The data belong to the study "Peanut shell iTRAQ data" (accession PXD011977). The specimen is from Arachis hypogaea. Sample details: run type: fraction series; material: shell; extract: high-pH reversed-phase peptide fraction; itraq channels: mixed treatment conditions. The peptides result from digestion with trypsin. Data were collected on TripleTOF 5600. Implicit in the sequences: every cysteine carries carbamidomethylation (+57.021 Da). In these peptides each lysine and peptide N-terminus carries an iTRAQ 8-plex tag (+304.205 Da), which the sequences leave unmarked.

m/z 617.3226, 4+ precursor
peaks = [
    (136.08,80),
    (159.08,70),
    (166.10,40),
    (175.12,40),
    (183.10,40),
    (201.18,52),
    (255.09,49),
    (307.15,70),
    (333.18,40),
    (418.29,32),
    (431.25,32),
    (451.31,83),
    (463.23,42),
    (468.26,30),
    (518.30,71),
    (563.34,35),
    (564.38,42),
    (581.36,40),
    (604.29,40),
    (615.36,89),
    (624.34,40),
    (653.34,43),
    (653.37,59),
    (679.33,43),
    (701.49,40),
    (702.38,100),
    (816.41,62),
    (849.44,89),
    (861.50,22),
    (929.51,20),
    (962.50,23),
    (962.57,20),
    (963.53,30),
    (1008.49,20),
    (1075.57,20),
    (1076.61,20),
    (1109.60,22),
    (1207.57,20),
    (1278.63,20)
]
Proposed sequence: YGQYLYDALILFSPTIER [very strong, 99%]
Chemical formula: C110[13C]7H176N25[15N]O32 | Monoisotopic mass: 2465.3149 Da | Mass error: -21.7 ppm | Explained intensity: 42% | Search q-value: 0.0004 | Taxon: Arachis hypogaea | Observed mass: 2465.261 Da
Peak identities: y6 702.38, y5 615.36, y7 849.44, Y immonium 136.08, y4 518.30, b4 816.41, b3 653.37, y1 175.12, b1 468.26, y8 962.50, b5 929.51, b7 1207.57, y9 1075.57, b8 1278.63